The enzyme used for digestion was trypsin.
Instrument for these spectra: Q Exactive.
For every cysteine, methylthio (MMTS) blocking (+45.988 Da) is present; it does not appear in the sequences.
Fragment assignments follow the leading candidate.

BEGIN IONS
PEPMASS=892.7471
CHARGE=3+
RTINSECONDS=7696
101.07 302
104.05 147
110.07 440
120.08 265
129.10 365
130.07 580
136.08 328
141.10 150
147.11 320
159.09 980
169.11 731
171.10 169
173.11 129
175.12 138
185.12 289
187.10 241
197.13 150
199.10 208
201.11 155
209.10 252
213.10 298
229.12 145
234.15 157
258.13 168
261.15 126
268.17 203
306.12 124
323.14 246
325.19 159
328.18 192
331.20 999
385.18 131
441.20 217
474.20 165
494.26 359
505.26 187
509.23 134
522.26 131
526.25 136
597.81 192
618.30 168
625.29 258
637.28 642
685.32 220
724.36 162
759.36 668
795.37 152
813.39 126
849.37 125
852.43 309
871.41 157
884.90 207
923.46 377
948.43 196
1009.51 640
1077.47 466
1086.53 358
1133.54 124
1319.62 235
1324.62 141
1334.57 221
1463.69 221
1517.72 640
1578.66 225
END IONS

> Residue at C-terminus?
Lysine, written K.

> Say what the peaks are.
y3 (331.20), immonium W (159.09), b5 (637.28), b9 (1077.47), immonium H (110.07), y9 (923.46), y4 (494.26), y10 (1086.53), immonium Y (136.08), y1 (147.11), y8 (852.43), immonium Q (101.07), y5 (625.29), b3 (323.14), b11 (1334.57), internal PDVE (441.20), b8 (948.43), internal WA (258.13), y6 (724.36), y2 (234.15), immonium M (104.05), internal VE (229.12), y12-H2O (1324.62), b4 (509.23), b7 (849.37), b3-NH3 (306.12)

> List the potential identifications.
GHQWQPDVEWAQQYAGAVMYPSK [0.99]

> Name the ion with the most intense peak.
The m/z 331.20 peak is y3, meaning the last 3 residues (PSK), charge 1+.